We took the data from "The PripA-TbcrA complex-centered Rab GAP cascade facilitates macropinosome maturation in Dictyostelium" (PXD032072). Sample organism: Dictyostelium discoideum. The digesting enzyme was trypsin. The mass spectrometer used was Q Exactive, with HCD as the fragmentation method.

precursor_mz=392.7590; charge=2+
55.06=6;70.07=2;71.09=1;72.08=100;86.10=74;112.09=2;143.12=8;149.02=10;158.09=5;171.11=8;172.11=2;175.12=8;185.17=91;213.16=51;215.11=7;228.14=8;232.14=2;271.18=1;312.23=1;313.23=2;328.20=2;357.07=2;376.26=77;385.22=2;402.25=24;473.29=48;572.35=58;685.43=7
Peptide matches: {"VLVAGLGR": 0.99}
Mods: none
Elemental formula: C35H65N11O9
Precursor error: +8.6 ppm
Backbone bonds with an ion: 6 of 7
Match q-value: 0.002
Protein match: Small ribosomal subunit protein uS12 (rps23, Q55A19)
Location: 100-107
Species: Dictyostelium discoideum
Stretches of unproven order: G5-L6
Fragment assignments: V immonium 72.08, L/I immonium 86.10, R-NH3 immonium 112.09, internal VA-CO 143.12, y1-NH3 158.09, internal VA 171.11, y1 175.12, a2 185.17, b2 213.16, y2-NH3 215.11, internal VAG 228.14, y2 232.14, b3 312.23, y3-NH3 328.20, y4-NH3 385.22, y4 402.25, y5 473.29, y6 572.35, y7 685.43